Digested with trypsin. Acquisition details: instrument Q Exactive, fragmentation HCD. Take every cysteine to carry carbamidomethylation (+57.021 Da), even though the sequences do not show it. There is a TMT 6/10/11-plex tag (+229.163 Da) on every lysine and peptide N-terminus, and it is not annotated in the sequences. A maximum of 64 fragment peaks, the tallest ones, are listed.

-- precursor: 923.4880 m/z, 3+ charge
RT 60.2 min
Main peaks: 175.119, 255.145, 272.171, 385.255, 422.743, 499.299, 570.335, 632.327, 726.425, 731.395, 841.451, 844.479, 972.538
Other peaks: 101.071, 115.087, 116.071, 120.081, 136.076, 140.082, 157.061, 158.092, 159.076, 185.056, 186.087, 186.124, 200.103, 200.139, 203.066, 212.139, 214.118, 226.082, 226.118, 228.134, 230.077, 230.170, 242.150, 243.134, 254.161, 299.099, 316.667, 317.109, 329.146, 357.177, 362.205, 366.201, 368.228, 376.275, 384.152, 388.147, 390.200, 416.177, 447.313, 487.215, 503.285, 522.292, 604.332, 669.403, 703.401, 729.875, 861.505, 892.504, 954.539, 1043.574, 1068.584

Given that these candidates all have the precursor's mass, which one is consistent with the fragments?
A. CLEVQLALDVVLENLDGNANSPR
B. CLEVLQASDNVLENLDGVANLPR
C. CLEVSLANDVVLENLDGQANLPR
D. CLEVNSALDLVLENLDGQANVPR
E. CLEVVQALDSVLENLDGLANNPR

Select B (CLEVLQASDNVLENLDGVANLPR).

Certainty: confident
Peak labels:
| m/z | ion |
|---|---|
| 175.119 | y1 |
| 272.171 | y2 |
| 385.255 | y3 |
| 499.299 | y4 |
| 570.335 | y5 |
| 669.403 | y6 |
| 726.425 | y7 |
| 841.451 | y8 |
| 954.539 | y9 |
| 1068.584 | y10 |
| 390.200 | b1 |
| 503.285 | b2 |
| 632.327 | b3 |
| 731.395 | b4 |
| 844.479 | b5 |
| 972.538 | b6 |
| 1043.574 | b7 |
| 158.092 | y1-NH3 |
| 254.161 | y2-H2O |
| 255.145 | y2-NH3 |
| 368.228 | y3-NH3 |
| 362.205 | a1 |
| 604.332 | a3 |
| 703.401 | a4 |
| 159.076 | int. AS |
| 185.056 | int. SD-H2O |
| 186.087 | int. AN |
| 186.124 | int. NV-CO |
| 200.103 | int. QA |
| 200.139 | int. NL-CO |
| 203.066 | int. SD |
| 214.118 | int. NV |
| 228.134 | int. NL |
| 230.077 | int. DN |
| 242.150 | int. LQ |
| 243.134 | int. LE |
| 299.099 | int. SDN-H2O |
| 317.109 | int. SDN |
| 329.146 | int. DNV |
| 357.177 | int. LEN |
| 388.147 | int. ASDN |
| 416.177 | int. SDNV |
| 101.071 | imm. Q |
| 230.170 | whole tag |